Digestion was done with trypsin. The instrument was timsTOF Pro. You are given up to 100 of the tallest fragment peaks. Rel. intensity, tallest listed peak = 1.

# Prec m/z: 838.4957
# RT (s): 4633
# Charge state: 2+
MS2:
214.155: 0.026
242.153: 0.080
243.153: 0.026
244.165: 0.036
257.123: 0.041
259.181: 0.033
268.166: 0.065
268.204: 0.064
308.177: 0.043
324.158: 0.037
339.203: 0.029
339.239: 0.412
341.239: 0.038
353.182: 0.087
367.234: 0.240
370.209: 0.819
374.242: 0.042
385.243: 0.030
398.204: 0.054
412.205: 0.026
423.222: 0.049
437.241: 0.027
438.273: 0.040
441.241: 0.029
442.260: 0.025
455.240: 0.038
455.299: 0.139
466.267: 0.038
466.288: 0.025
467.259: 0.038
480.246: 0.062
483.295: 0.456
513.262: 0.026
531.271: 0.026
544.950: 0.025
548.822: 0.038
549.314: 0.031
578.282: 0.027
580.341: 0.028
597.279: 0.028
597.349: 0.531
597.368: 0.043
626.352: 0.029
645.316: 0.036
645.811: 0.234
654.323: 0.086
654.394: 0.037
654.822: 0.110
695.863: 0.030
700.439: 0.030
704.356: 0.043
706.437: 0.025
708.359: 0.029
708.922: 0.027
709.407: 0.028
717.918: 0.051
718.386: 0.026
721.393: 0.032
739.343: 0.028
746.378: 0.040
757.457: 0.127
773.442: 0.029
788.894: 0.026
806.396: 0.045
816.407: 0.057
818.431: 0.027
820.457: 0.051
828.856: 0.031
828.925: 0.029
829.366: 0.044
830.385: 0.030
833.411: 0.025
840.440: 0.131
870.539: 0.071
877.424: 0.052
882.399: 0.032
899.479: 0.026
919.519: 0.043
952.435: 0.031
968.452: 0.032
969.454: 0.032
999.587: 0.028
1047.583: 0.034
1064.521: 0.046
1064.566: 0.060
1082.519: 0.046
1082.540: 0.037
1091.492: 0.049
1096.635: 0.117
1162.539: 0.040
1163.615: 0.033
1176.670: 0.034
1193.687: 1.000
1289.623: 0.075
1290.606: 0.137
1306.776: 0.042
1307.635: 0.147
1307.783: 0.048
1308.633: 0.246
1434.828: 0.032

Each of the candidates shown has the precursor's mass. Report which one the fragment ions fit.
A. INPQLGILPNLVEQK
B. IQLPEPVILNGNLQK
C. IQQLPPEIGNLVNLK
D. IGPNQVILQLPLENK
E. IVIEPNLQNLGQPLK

C. Matched b and y ions: 0 for A, 3 for B, 17 for C, 1 for D and 0 for E.

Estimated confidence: almost certain
Peaks accounted for:
a2	214.155
b2	242.153
QQ internal	257.123
PPE internal	324.158
QLP internal	339.203
b3-NH3	353.182
b3	370.209
y3	374.242
LPPE internal	437.241
y4-H2O	455.299
b4-NH3	466.267
QQLP internal	467.259
b4	483.295
y10²⁺	548.822
b5	580.341
y11²⁺	597.349
y6	700.439
y13-H2O²⁺	708.922
y13-NH3²⁺	709.407
y13²⁺	717.918
y7	757.457
y14-NH3²⁺	773.442
y8	870.539
b8	919.519
y9	999.587
y10	1096.635
y11-NH3	1176.670
y11	1193.687
y12	1306.776
y12 13C	1307.783
y13	1434.828